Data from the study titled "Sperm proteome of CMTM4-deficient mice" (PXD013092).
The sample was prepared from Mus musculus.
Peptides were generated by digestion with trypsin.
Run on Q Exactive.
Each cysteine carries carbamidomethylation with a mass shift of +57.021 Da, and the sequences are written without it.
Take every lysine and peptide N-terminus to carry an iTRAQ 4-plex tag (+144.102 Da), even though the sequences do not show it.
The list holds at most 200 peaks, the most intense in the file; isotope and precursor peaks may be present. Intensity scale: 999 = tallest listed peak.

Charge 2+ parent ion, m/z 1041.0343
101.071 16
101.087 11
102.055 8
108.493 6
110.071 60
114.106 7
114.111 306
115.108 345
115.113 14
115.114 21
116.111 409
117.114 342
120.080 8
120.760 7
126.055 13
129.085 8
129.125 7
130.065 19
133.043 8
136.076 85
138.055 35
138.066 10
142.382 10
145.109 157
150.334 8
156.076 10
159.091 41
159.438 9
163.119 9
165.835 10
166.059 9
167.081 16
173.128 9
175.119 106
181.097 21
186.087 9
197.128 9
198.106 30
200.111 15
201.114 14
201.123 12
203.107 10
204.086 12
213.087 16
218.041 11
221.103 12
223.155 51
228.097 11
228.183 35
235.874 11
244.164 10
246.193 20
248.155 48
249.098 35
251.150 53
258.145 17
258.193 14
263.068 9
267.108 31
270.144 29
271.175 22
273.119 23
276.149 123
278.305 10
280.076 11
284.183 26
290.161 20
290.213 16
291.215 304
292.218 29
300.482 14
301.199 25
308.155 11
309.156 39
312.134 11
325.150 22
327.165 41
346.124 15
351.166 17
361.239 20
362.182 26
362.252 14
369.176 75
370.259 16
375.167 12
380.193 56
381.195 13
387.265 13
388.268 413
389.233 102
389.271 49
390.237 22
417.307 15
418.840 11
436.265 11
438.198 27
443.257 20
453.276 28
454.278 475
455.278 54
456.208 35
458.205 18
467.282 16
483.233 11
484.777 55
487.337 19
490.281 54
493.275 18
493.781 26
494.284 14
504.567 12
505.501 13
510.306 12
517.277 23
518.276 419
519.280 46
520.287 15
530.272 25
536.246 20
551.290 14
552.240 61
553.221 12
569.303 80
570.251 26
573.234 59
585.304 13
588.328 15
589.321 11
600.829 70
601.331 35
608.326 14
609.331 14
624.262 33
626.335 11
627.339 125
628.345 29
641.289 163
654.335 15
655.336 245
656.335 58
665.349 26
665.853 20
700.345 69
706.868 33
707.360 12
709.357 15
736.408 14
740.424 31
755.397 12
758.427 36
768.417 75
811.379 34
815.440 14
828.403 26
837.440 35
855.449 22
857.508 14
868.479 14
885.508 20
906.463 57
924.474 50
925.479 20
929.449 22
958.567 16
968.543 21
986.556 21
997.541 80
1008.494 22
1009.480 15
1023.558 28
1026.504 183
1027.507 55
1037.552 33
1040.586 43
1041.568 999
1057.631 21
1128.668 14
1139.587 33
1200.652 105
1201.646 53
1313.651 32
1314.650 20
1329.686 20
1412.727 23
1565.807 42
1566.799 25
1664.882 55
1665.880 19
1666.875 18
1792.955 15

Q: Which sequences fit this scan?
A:
* MLEHLSSLPTQMDYK - firm, 99%

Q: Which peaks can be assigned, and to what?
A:
- 454.28: y2
- 518.28: b3
- 116.11: reporter
- 115.11: reporter
- 117.11: reporter
- 114.11: reporter
- 291.22: y1
- 655.34: b4
- 1026.50: y7
- 145.11: whole tag
- 627.34: b10^2
- 276.15: b1
- 389.23: b2
- 136.08: imm(Y)
- 569.30: y3
- 768.42: b5
- 700.35: y4
- 110.07: imm(H)
- 573.23: internal PTQMD
- 656.34: b4 M+1
- 380.19: internal LEH
- 1027.51: y7 M+1
- 490.28: a3
- 455.28: y2 M+1
- 251.15: internal HL
- 223.16: internal HL-CO
- 924.47: b7-H2O
- 248.16: a1
- 519.28: b3 M+1
- 327.17: internal PTQ
- 309.16: internal PTQ-H2O
- 837.44: b6-H2O
- 249.10: internal EH-H2O
- 811.38: y5-NH3
- 1139.59: y8
- 1037.55: b8-H2O
- 1313.65: y10
- 740.42: a5
- 267.11: internal EH
- 292.22: y1 M+1
- 362.18: internal LEH-H2O
- 828.40: y5
- 1008.49: y7-H2O
- 390.24: b2 M+1
- 929.45: y6
- 855.45: b6
- 115.11: reporter
- 925.48: b7-H2O M+1
- 361.24: a2
- 1314.65: y10 M+1
- 458.21: internal PTQM
- 493.28: internal LEHL
- 101.07: imm(Q)
- 1009.48: y7-NH3
- 520.29: b3 M+2
- 551.29: y3-H2O
- 115.11: reporter
- 381.20: internal LEH M+1
- 201.12: internal LS
- 436.27: y2-H2O
- 173.13: internal LS-CO
- 102.06: imm(E)
- 114.11: reporter